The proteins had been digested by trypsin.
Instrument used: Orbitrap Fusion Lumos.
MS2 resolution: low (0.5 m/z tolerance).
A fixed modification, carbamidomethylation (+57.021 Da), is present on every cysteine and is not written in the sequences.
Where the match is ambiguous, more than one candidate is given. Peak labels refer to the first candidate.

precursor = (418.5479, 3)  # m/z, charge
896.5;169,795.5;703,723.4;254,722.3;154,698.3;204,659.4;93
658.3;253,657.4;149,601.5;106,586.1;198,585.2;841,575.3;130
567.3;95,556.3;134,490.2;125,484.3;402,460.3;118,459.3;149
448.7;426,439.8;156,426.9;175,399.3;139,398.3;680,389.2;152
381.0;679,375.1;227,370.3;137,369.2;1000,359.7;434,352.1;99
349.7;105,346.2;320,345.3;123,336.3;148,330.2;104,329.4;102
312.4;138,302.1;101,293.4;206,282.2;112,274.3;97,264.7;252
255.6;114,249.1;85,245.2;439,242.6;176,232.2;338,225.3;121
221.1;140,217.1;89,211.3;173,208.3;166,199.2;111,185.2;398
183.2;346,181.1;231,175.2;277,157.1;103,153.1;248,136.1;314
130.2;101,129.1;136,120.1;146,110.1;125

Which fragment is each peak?
m/z 110.1: imm(H)
m/z 175.2: y1
m/z 183.2: a2
m/z 185.2: y3²⁺
m/z 211.3: b2
m/z 232.2: y2
m/z 242.6: y4²⁺
m/z 293.4: y5²⁺
m/z 330.2: a3
m/z 349.7: y6²⁺
m/z 369.2: y3
m/z 370.3: y3 13C
m/z 381.0: y10³⁺
m/z 398.3: y7²⁺
m/z 448.7: y8²⁺
m/z 459.3: b4
m/z 484.3: y4
m/z 556.3: b5
m/z 585.2: y5
m/z 586.1: y5 13C
m/z 698.3: y6
m/z 795.5: y7
m/z 896.5: y8

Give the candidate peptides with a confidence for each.
1. LPM[Oxidation]TPITDHGR	very strong, 99%